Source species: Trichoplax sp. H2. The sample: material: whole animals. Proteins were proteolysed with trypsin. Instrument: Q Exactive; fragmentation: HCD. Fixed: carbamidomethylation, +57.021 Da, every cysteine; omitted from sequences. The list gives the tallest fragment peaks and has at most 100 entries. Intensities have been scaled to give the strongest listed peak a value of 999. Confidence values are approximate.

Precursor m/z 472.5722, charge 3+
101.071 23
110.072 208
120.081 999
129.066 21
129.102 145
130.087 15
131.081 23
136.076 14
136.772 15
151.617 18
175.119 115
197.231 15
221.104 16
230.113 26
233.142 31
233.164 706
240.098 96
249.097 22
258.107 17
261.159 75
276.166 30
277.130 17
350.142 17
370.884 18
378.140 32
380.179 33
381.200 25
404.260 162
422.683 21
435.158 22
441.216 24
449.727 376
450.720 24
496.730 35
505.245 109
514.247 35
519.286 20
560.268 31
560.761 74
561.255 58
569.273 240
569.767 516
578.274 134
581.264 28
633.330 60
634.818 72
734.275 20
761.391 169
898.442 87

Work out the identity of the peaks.
175.12 y1, 276.17 y2, 404.26 y3, 519.29 y4, 633.33 y5, 761.39 y7, 381.20 y7 2+, 898.44 y8, 449.73 y8 2+, 514.25 y9 2+, 578.27 y10 2+, 634.82 y11 2+, 261.16 b2, 441.22 y8-NH3 2+, 505.25 y9-H2O 2+, 569.27 y10-H2O 2+, 569.77 y10-NH3 2+, 233.16 a2, 129.07 GA internal, 230.11 QE-CO internal, 240.10 QE-H2O internal, 258.11 QE internal, 101.07 immonium Q, 110.07 immonium H, 120.08 immonium F

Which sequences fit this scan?
FIQEHGANDKTR [99%]

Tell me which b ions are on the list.
b2.

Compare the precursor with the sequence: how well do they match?
The m/z calculates to 472.5724, so the error is -0.4 ppm.

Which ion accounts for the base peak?
The signal at m/z 120.081 corresponds to immonium F, namely the immonium ion of phenylalanine.